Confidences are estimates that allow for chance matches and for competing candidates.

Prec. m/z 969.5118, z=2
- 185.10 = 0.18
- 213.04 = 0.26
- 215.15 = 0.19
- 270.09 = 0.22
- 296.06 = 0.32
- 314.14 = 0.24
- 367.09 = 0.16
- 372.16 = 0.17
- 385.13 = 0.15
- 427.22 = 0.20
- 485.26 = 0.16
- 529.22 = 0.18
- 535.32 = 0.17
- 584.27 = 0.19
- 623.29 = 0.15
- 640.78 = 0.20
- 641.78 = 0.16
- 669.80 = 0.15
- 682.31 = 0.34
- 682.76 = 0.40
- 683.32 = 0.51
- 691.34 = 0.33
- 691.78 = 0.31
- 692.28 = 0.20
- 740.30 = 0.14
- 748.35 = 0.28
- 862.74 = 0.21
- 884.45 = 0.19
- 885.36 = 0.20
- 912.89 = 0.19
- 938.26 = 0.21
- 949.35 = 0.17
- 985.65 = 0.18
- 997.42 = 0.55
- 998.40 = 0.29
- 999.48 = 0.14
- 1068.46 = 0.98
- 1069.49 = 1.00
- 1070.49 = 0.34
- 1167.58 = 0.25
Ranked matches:
1. AYHLDHFLAPDTLVVLN	very strong, 99%
Chemical formula: C91H136N22O25
Share of listed intensity explained: 30%
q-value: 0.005
Protein match: Ferritin and Dps (dps, Q5GMY2)
Location: 164-180
Order taken from the database: A1-H3, H6-F7, P10-D11, L13-N17
Peak assignments: 372.16 = b3, 427.22 = y4-NH3, 485.26 = b4, 640.78 = b11 2+, 669.80 = y12 2+, 691.34 = b12 2+, 884.45 = b7, 997.42 = b8, 998.40 = b8 M+1, 1068.46 = b9

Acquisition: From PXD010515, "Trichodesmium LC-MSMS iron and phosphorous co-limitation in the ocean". This sample is of Trichodesmium erythraeum IMS101 origin. Recorded for this sample: strain: IMS101. The sample was digested using trypsin. For these measurements the instrument was Orbitrap Fusion. MS2 resolution: low (0.5 m/z tolerance).